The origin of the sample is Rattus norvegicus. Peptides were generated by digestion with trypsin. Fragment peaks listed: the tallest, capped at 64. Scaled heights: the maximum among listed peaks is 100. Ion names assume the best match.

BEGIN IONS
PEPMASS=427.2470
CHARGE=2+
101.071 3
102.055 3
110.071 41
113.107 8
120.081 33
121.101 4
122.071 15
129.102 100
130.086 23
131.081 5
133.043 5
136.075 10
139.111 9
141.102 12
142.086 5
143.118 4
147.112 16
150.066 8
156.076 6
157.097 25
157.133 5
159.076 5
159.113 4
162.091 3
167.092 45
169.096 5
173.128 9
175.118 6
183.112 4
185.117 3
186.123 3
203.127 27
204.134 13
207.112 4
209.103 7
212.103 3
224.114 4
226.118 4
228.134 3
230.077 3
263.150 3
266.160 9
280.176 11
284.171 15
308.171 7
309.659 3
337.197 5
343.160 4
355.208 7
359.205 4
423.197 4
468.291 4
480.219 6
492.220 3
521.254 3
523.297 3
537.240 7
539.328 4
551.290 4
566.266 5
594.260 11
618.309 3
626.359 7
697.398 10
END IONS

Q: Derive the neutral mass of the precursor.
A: Applying (m/z − 1.00728) × 2 yields 852.479 Da.

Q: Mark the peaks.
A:
y(1): 147.11
y(2): 284.17
y(3): 355.21
y(4): 468.29
y(5): 539.33
y(6): 626.36
y(7): 697.40
b(2): 157.10
b(3): 228.13
y(1)-NH3: 130.09
y(2)-H2O: 266.16
y(3)-H2O: 337.20
a(2): 129.10
int. AS-CO: 131.08
int. AS: 159.08
int. AH: 209.10
H immonium: 110.07

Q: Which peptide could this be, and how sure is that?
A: GVASALAHK
Confidence: 99%

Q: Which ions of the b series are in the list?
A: b2 and b3.

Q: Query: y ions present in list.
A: y1, y2, y3, y4, y5, y6 and y7.

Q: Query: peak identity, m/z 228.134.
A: The peak at m/z 228.134 comes from b(3), that is, the first 3 residues (GVA), charge 1+.

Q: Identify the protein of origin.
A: Hemoglobin subunit beta-2 (P11517), residues 137 to 145 (shared; other genes: 4).